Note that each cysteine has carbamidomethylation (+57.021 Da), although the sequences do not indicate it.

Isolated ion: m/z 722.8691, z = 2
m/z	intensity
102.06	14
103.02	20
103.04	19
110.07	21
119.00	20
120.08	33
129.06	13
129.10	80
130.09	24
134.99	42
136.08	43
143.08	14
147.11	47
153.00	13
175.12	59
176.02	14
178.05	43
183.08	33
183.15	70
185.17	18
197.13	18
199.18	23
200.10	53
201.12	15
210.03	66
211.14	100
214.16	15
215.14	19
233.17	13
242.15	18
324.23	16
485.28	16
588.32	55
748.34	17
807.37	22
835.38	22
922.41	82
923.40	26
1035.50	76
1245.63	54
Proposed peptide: AQPLISSCPACLK
Chance of being right: 99%
Could also be: none
PTMs: only the fixed ones | Molecular formula: C61H105N17O19S2 | Monoisotopic mass: 1443.7214 Da | Mass error: +1.5 ppm | Share of listed intensity explained: 41% | Cleavages seen: 7 of 12 | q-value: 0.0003 | Source protein: NPC intracellular sterol transporter 1-related protein 1 (NCR1, Q12200) | Location: 91-103 | Species: Saccharomyces cerevisiae | Measured neutral mass: 1443.724 Da
Annotation: 147.11: y1 +K; 588.32: y5; 748.34: y6 +C; 835.38: y7 +S; 922.41: y8 +S; 1035.50: y9 +I; 1245.63: y11 +PL; 200.10: b2 +AQ; 129.10: y1-H2O; 130.09: y1-NH3; 183.08: b2-NH3; 324.23: PLI internal

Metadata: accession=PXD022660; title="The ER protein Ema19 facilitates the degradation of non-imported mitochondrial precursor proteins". The study's record names Chlamydomonas reinhardtii and Saccharomyces cerevisiae. For digestion, trypsin was used. Instrument for these spectra: Q Exactive HF. Multiply charged fragments may be listed at their singly charged m/z, since the data were charge-deconvoluted.